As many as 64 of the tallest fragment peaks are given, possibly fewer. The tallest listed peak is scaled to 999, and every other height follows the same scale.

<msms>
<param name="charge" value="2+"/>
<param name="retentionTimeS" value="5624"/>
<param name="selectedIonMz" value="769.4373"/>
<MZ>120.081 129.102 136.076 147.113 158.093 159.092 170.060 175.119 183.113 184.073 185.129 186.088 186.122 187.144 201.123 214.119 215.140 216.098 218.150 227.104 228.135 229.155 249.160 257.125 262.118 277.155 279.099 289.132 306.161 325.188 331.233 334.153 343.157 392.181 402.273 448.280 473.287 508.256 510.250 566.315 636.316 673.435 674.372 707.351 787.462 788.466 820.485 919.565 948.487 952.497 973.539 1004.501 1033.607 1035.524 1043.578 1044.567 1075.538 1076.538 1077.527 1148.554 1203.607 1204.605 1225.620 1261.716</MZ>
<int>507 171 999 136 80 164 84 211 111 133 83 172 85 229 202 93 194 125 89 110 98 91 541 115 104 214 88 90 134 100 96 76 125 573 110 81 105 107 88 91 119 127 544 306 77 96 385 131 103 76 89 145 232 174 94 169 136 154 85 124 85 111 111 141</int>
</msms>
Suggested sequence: LYDINVFSALAIAK
Confidence: very high
Alternative assignments: none
Modifications: none
Intensity explained: 46%
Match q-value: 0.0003
Measured neutral mass: 1536.860 Da
Peak assignments:
- 120.081: imm F
- 129.102: y1-H2O
- 136.076: imm Y
- 147.113: y1
- 185.129: internal-AL
- 186.122: internal-NV-CO
- 201.123: y2-NH3
- 214.119: internal-NV
- 218.150: y2
- 228.135: internal-IN
- 249.160: a2
- 277.155: b2
- 279.099: internal-YD
- 331.233: y3
- 392.181: b3
- 402.273: y4
- 820.485: y8
- 919.565: y9
- 1033.607: y10
- 1261.716: y12

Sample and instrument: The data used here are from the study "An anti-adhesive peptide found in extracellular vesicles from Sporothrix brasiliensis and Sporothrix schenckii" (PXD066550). Species: Sporothrix sp. The proteins underwent trypsin digestion. How were the spectra acquired? On Orbitrap Exploris 480, using HCD.